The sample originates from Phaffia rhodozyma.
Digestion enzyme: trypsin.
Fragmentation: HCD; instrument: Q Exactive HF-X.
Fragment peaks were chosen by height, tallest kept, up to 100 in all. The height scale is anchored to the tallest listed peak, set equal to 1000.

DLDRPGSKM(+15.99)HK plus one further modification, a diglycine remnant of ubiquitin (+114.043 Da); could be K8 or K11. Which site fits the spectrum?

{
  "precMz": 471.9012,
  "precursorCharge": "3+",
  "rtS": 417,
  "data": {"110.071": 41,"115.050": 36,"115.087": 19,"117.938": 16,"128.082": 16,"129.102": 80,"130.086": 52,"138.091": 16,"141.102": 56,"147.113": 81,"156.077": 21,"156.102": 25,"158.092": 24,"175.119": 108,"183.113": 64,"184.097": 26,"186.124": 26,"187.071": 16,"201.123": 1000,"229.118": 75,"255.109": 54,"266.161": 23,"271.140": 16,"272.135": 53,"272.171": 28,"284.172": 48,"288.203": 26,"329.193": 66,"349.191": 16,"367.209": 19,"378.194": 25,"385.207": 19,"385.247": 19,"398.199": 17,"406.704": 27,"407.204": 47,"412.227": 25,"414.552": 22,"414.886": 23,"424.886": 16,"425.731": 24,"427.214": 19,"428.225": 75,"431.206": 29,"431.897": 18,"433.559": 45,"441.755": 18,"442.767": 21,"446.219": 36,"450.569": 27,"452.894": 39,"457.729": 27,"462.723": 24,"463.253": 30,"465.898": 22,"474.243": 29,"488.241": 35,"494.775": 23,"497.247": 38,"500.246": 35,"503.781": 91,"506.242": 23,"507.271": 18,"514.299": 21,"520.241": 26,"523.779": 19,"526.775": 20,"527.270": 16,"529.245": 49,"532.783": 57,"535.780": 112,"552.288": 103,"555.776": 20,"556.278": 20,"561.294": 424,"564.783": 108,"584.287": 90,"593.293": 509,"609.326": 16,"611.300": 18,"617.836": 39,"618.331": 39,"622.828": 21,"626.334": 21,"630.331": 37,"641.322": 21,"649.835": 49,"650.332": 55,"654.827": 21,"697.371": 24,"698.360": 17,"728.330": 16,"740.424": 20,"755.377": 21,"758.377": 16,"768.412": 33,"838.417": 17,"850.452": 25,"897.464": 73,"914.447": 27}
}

Position of the modification: K8. Written out: DLDRPGSK(+114.04)M(+15.99)HK. K8 accounts for y1 at 147.113, y2 at 284.172 and y3 at 431.206, which K11 cannot do.

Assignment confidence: 99%
Annotated peaks:
110.071 → immonium H
129.102 → y1-H2O
130.086 → y1-NH3
147.113 → y1
201.123 → a2
229.118 → b2
266.161 → y2-H2O
272.135 → internal-DR
284.172 → y2
367.209 → y3-CH4SO
425.731 → y7-CH4SO^2
431.206 → y3
433.559 → y10^3
450.569 → precursor-CH4SO^3
457.729 → y7^2
465.898 → precursor-H2O^3
500.246 → b4
503.781 → y8-CH4SO^2
526.775 → y8-H2O^2
527.270 → y8-NH3^2
535.780 → y8^2
561.294 → y9-CH4SO^2
584.287 → y9-H2O^2
593.293 → y9^2
617.836 → y10-CH4SO^2
641.322 → y10-NH3^2
649.835 → y10^2
650.332 → y10^2 iso1
850.452 → y7-CH4SO
914.447 → y7